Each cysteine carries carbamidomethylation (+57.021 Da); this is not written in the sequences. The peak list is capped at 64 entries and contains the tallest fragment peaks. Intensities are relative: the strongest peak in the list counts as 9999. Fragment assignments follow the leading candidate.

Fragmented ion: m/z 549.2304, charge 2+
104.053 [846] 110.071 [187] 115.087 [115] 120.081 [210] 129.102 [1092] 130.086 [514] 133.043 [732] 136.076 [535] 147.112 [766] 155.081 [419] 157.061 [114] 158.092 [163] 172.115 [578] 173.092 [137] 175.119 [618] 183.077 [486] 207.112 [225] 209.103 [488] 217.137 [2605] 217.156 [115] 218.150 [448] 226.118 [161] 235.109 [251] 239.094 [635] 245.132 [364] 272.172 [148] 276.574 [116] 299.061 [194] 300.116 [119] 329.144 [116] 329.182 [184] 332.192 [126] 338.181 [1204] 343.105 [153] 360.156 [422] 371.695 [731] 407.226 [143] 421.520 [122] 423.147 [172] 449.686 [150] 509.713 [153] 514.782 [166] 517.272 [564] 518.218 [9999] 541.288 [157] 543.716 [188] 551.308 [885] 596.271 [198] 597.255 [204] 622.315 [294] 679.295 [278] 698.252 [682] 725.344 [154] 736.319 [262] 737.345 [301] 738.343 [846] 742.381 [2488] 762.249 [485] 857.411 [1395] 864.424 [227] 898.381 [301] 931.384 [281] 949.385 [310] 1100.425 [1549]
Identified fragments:
120.081: Imm-F
129.102: y1-H2O
130.086: y1-NH3
133.043: Imm-C(cam)
147.112: y1
173.092: a2
183.077: b2-H2O
218.150: y2
329.182: y3-H2O
343.105: b3-H2O
622.315: y5
737.345: y6
Top hit: EACDFQEAK
Probability: 0.90
Formula: C45H68N12O18S | Mass error: -3.0 ppm | Bonds covered: 4 of 8 | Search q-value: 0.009 | Stretches of unproven order: E1-C3, F5-E7

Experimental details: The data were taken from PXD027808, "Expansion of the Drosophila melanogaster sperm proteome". The analysed material came from Drosophila melanogaster. Sample details: strain: w1118; material: sperm from seminal vesicles; time: 7 days old; medium: cornmeal medium. Proteins were digested with trypsin. The data come from Q Exactive.